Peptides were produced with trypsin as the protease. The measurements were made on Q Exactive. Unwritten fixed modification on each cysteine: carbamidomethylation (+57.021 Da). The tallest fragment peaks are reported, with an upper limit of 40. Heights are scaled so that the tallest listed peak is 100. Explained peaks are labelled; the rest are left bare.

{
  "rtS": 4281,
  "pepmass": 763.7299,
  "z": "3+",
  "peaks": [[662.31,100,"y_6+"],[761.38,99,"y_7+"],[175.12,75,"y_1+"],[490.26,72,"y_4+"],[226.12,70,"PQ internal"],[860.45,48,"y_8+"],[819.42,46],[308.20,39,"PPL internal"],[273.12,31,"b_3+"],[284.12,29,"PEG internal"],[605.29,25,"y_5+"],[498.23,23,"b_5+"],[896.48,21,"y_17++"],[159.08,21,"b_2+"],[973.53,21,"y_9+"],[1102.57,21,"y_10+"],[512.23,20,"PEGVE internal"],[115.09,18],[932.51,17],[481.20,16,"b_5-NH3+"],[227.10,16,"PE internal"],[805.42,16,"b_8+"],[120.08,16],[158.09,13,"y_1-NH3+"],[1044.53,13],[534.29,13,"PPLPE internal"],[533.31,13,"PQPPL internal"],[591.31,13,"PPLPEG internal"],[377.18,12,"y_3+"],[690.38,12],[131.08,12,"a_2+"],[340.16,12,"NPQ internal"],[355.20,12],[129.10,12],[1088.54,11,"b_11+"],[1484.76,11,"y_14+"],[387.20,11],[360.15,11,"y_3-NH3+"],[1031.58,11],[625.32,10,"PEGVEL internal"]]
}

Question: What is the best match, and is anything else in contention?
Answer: SANPQPPLPEGVELVVGDLSDR
Assignment confidence: confident
Competing matches: none found

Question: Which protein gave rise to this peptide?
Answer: Nucleoside-diphosphate-sugar epimerases-like (Synpcc7942_0501, Q31QY6), residues 33 to 54.

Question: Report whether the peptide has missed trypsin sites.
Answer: No site was missed.

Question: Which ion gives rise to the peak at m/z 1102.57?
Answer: The peak at m/z 1102.57 is assigned to y_10+, which represents the last 10 residues (ELVVGDLSDR), charge 1+.

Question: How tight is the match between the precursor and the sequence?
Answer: The calculated m/z equals 763.7289; accordingly, the error equals +1.3 ppm.